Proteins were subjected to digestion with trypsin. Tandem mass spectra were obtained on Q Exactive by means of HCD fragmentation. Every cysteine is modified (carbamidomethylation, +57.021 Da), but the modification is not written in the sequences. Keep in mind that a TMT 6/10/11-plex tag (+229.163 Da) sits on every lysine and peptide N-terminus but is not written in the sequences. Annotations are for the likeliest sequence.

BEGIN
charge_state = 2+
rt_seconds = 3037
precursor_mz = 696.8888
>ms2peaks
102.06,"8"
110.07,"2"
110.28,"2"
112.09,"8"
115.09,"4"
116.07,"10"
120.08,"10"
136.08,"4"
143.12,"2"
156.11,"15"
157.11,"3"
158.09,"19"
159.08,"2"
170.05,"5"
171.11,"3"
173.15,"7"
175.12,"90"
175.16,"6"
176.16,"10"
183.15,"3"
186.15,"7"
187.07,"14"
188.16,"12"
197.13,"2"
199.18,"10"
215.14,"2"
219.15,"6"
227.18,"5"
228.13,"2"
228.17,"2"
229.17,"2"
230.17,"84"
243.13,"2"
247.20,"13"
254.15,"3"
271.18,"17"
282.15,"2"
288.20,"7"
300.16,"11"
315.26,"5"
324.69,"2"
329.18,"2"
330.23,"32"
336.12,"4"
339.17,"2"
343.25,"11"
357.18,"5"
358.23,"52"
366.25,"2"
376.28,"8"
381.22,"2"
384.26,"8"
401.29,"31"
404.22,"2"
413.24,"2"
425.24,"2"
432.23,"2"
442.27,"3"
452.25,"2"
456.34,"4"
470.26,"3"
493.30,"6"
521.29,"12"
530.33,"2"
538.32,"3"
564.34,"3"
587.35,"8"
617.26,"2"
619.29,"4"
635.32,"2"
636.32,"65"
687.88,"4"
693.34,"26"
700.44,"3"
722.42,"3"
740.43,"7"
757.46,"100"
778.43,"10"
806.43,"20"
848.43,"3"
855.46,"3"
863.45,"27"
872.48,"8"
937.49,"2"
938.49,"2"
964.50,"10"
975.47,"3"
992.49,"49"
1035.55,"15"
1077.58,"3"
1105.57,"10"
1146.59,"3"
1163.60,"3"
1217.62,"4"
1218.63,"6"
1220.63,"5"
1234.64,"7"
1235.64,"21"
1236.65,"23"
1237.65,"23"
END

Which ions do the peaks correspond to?
757.46: y7, 175.12: y1, 230.17: whole tag, 636.32: b3, 358.23: b1, 992.49: b7, 330.23: a1, 401.29: y3, 863.45: b6, 693.34: b4, 806.43: b5, 158.09: y1-NH3, 271.18: y2-NH3, 1035.55: y9, 187.07: int. GE, 521.29: b2, 300.16: int. LGE, 1105.57: b8, 964.50: a7, 199.18: int. LL-CO, 778.43: a5, 872.48: y8, 384.26: y3-NH3, 112.09: Imm-R-NH3, 587.35: y5, 102.06: Imm-E, 288.20: y2, 740.43: y7-NH3, 493.30: a2, 357.18: int. GLGE, 227.18: int. LL, 336.12: int. YDG, 619.29: b3-NH3, 687.88: prec-H2O(2+), 136.08: Imm-Y, 157.11: y1-H2O, 1077.58: a8, 855.46: y8-NH3, 700.44: y6, 975.47: b7-NH3, 171.11: int. GL, 215.14: int. EL-CO, 282.15: int. LGE-H2O, 228.13: int. GLG, 413.24: int. LGEL, 530.33: y4, 243.13: int. EL, 159.08: int. GE-CO, 143.12: int. GL-CO

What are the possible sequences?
{"QYDGLGELLR": "very high"}

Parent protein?
Ryanodine receptor 1 (Ryr1, E9PZQ0), residues 2128 to 2137.

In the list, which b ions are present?
b1, b2, b3, b4, b5, b6, b7 and b8.

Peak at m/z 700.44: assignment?
The ion at m/z 700.44 is y6, corresponding to the last 6 residues (LGELLR), charge 1+.